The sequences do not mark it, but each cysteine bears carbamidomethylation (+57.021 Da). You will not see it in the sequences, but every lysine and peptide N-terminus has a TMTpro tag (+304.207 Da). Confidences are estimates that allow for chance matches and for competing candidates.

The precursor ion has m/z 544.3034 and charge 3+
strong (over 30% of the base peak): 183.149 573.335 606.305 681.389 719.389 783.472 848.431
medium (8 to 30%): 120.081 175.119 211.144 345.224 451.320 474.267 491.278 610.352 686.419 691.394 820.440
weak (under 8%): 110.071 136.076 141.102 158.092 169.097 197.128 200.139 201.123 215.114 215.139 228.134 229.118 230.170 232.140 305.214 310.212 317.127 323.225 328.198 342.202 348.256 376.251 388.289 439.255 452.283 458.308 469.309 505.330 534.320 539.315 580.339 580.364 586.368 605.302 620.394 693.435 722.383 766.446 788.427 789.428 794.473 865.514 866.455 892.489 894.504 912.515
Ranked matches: {"ADDLEPIVELGR": "high"}
Formula: C65[13C]7H120N16[15N]2O24
Calculated mass: 1629.8898 Da
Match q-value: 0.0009
Source protein: mitogen-activated protein kinase kinase (Map2k6, A0ABK0M3C5)
Protein's organism: Rattus norvegicus
Stretches of unproven order: none
Fragment matches: [(175.119, "y1"), (232.140, "y2"), (345.224, "y3"), (474.267, "y4"), (573.335, "y5"), (686.419, "y6"), (783.472, "y7"), (912.515, "y8"), (376.251, "b1"), (491.278, "b2"), (606.305, "b3"), (719.389, "b4"), (848.431, "b5"), (158.092, "y1-NH3"), (215.114, "y2-NH3"), (328.198, "y3-NH3"), (766.446, "y7-NH3"), (894.504, "y8-H2O"), (348.256, "a1"), (691.394, "a4"), (820.440, "a5"), (183.149, "internal PI-CO"), (201.123, "internal DL-CO"), (211.144, "internal PI"), (229.118, "internal DL"), (310.212, "internal PIV"), (342.202, "internal IVE"), (439.255, "internal EPIV"), (305.214, "whole tag")]

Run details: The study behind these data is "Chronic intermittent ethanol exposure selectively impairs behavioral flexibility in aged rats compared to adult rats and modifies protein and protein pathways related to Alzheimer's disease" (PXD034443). The analysed material came from Rattus norvegicus. Recorded for this sample: material: hippocampus; time: young adult (8 weeks old at start); tmt mix: ethanol gavage and water gavage rats; fraction: 12. Enzymatic digestion was performed using trypsin. For these measurements the instrument was Q Exactive HF.